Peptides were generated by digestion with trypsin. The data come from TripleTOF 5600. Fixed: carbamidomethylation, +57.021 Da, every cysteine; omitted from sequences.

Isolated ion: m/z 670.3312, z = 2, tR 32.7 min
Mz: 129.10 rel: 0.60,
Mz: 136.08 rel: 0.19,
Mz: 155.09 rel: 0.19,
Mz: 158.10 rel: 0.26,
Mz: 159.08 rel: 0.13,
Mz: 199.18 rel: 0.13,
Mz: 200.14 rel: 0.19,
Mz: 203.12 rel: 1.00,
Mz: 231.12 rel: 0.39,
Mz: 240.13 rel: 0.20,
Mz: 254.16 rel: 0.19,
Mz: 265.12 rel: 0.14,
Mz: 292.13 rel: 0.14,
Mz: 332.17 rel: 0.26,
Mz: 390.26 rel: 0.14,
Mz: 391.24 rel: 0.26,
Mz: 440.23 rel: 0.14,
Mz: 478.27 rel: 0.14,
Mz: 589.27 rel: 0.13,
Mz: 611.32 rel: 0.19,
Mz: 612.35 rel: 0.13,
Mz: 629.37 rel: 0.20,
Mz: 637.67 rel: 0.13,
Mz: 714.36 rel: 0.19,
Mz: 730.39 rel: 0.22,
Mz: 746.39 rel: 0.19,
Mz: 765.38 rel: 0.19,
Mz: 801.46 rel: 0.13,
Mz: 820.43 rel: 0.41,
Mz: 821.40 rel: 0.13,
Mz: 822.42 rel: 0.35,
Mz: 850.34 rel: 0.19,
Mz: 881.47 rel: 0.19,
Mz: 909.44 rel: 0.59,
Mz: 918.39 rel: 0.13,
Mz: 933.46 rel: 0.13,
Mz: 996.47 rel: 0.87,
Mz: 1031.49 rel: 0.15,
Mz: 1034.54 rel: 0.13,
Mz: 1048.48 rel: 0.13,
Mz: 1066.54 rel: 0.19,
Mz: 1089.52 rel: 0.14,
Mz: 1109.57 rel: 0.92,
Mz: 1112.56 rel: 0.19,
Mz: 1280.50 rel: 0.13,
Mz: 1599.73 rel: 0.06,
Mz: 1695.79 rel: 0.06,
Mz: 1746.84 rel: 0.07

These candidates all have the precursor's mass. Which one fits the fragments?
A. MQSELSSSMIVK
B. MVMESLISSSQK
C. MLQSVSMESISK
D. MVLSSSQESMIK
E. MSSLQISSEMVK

Final answer: D, MVLSSSQESMIK. b and y ions matched: 1 for A, 2 for B, 0 for C, 7 for D and 1 for E.

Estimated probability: 0.99
Assignments:
203.12	a(2)
1109.57	y(10)
996.47	y(9)
129.10	y(1)-H2O
909.44	y(8)
231.12	b(2)
822.42	y(7)
332.17	int. SMI
391.24	y(3)
478.27	y(4)